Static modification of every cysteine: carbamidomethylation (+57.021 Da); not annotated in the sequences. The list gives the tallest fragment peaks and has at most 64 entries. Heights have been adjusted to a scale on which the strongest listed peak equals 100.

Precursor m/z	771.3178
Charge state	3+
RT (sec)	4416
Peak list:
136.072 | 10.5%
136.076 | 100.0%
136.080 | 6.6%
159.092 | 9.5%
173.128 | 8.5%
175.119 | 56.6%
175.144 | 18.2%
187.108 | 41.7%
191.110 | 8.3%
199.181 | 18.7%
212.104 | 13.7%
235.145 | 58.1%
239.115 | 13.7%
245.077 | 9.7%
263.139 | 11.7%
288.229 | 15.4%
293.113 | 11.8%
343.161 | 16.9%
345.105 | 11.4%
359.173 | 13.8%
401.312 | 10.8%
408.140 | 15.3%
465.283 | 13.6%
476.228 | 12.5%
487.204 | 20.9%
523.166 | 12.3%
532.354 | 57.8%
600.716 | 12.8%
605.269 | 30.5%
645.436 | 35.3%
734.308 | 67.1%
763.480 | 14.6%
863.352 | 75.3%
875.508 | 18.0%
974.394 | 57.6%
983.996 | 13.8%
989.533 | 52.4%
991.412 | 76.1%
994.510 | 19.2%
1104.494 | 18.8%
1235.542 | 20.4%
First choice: YVYDEDEYMIQEEEWDR, 99%
Monoisotopic mass: 2310.9263 Da
Matched intensity: 60%
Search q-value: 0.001
Source protein: Alpha-actinin-2 (Actn2, Q9JI91)
Location: 12-28
Taxon: Mus musculus
Observed mass: 2310.932 Da
Order not shown by the fragments: Y1-V2, Y3-Y8, W15-D16
Peaks accounted for:
136.076,imm Y
159.092,imm W
175.119,y1
235.145,a2
245.077,internal-DE
263.139,b2
293.113,internal-EY
408.140,internal-YDE
476.228,y3
487.204,y7-H2O 2+
523.166,internal-YDED
605.269,y4
734.308,y5
863.352,y6
974.394,y7-NH3
991.412,y7
1104.494,y8
1235.542,y9

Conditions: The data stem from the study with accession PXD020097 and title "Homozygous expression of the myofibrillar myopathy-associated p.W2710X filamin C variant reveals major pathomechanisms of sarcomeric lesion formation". The material is from Mus musculus. Sample details: material: soleus muscle fiber sarcoplasm, laser-microdissected; extract: tryptic digest. The proteins had been digested by trypsin. MS used: Q Exactive.